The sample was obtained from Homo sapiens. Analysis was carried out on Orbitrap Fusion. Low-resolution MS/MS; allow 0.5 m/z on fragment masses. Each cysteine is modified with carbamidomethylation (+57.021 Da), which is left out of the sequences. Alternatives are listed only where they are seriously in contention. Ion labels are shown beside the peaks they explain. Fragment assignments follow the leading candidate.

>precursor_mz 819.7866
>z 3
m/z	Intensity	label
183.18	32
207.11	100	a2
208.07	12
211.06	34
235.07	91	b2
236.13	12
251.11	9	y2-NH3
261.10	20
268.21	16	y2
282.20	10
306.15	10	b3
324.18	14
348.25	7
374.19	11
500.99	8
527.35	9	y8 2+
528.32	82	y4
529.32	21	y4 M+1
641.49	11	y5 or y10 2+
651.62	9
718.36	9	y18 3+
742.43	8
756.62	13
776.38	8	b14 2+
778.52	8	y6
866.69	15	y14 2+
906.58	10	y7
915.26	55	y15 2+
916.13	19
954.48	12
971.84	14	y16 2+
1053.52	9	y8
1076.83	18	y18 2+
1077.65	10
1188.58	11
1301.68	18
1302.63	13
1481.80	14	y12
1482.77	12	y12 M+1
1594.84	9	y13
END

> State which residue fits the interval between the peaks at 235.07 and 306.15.
A difference of 71.08 is observed; it matches alanine (A), residue mass 71.04.

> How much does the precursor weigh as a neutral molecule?
2456.338 Da, where the mass equals 3 times (m/z − 1.00728).

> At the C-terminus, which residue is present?
Residue: lysine (K).

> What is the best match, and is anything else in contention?
SFAPILPHLAEEVFQHIPYIK(+8), high

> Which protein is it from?
Isoleucine--tRNA ligase, mitochondrial (IARS2, Q9NSE4), residues 833 to 853.

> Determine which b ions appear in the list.
b2, b3 and b14.